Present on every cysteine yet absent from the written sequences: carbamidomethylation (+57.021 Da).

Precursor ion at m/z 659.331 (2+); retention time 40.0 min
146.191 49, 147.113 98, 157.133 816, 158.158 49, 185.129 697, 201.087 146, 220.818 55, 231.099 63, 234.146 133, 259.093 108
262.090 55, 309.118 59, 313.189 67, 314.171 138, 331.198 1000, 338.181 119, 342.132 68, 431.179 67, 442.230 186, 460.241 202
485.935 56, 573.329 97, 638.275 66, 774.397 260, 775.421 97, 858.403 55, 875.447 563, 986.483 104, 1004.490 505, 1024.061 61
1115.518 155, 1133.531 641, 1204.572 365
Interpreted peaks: 331.198: y3 | 157.133: a2 | 185.129: b2 | 1133.531: y10 | 875.447: y8 | 1004.490: y9 | 1204.572: y11 | 774.397: y7 | 460.241: y4 | 442.230: y4-H2O | 1115.518: y10-H2O | 201.087: int. AE | 314.171: b3 | 234.146: y2 | 259.093: int. EE | 986.483: y9-H2O | 147.113: y1 | 573.329: y5 | 313.189: y3-H2O | 431.179: int. AEET | 231.099: int. ET
Call: LAEETNSIEPSK
Confidence: very high
Other possibilities: -
PTMs: none; Chemical formula: C55H92N14O23; Monoisotopic mass: 1316.6460 Da; Backbone bonds with an ion: 10 of 11; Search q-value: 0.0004; From protein: Uncharacterized protein (BV898_01301, A0A1W0XB17); Position in protein: 116-127; Measured neutral mass: 1316.647 Da

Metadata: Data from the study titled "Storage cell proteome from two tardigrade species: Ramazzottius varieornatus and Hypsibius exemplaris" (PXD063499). The study's record names Ramazzottius varieornatus and Hypsibius exemplaris. Conditions of this sample: material: storage cells; treatment: starved 48 h. Protease for the digest: trypsin. Acquisition: HCD on Orbitrap Exploris 480.